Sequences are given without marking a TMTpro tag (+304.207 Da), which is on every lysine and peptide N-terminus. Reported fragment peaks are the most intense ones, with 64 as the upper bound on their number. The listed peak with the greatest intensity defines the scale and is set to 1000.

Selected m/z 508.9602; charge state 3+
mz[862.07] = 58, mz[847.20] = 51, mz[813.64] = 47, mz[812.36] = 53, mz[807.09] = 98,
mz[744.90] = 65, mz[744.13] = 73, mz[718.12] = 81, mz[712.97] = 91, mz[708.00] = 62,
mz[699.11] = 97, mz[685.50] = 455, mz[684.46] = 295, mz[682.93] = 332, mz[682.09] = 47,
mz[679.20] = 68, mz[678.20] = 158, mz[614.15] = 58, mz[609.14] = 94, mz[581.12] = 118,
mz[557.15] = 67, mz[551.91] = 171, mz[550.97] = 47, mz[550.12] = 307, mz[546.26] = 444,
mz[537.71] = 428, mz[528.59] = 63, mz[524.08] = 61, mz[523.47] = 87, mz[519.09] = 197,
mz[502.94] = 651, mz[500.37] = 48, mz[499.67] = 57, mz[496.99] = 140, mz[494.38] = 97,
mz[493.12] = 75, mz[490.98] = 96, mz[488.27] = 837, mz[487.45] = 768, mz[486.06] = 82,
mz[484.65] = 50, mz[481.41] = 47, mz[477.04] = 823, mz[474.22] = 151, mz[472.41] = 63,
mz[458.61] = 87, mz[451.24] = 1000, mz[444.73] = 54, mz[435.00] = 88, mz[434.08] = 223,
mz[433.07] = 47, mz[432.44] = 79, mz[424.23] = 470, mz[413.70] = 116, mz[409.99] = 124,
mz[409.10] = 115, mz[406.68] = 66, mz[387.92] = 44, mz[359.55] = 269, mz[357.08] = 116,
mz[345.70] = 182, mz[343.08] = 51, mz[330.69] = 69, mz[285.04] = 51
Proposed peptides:
- EFHEQVK (prob. 0.99)
Molecular formula: C57[13C]14H111N13[15N]4O19
Theoretical neutral mass: 1523.8593 Da
Precursor mass error: -0.4 ppm
Intensity explained: 46%
Bonds covered: 6 of 6
Observed mass: 1523.859 Da
Matched peaks:
mz[862.07] = 58 ?, mz[847.20] = 51 b4, mz[813.64] = 47 ?, mz[812.36] = 53 ?, mz[807.09] = 98 ?,
mz[744.90] = 65 ?, mz[744.13] = 73 ?, mz[718.12] = 81 b3, mz[712.97] = 91 ?, mz[708.00] = 62 ?,
mz[699.11] = 97 ?, mz[685.50] = 455 ?, mz[684.46] = 295 ?, mz[682.93] = 332 ?, mz[682.09] = 47 ?,
mz[679.20] = 68 y3+i, mz[678.20] = 158 y3, mz[614.15] = 58 ?, mz[609.14] = 94 ?, mz[581.12] = 118 b2,
mz[557.15] = 67 ?, mz[551.91] = 171 ?, mz[550.97] = 47 y2+i, mz[550.12] = 307 y2, mz[546.26] = 444 y6²⁺,
mz[537.71] = 428 b6²⁺, mz[528.59] = 63 ?, mz[524.08] = 61 ?, mz[523.47] = 87 ?, mz[519.09] = 197 ?,
mz[502.94] = 651 precursor-H2O³⁺, mz[500.37] = 48 ?, mz[499.67] = 57 ?, mz[496.99] = 140 ?, mz[494.38] = 97 ?,
mz[493.12] = 75 ?, mz[490.98] = 96 ?, mz[488.27] = 837 b5²⁺, mz[487.45] = 768 ?, mz[486.06] = 82 ?,
mz[484.65] = 50 ?, mz[481.41] = 47 ?, mz[477.04] = 823 ?, mz[474.22] = 151 ?, mz[472.41] = 63 ?,
mz[458.61] = 87 ?, mz[451.24] = 1000 y1, mz[444.73] = 54 ?, mz[435.00] = 88 b1+i, mz[434.08] = 223 b1,
mz[433.07] = 47 ?, mz[432.44] = 79 ?, mz[424.23] = 470 b4²⁺, mz[413.70] = 116 ?, mz[409.99] = 124 ?,
mz[409.10] = 115 ?, mz[406.68] = 66 ?, mz[387.92] = 44 ?, mz[359.55] = 269 b3²⁺, mz[357.08] = 116 ?,
mz[345.70] = 182 ?, mz[343.08] = 51 ?, mz[330.69] = 69 ?, mz[285.04] = 51 ?

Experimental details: Sample organism: Bacillus phage SPO1. Sample details: material: phage-infected cell lysate; extract: soluble protein after heat treatment (PISA); multiplexed conditions: buffer control, 3′3′-cGAMP 200 µM, 3′3′-cGG 200 µM; heat gradient 48–58 °C. Proteolysis was carried out with trypsin. MS instrument: Orbitrap Eclipse | fragmentation: CID. Fragments were measured at unit resolution, so match them within 0.5 m/z.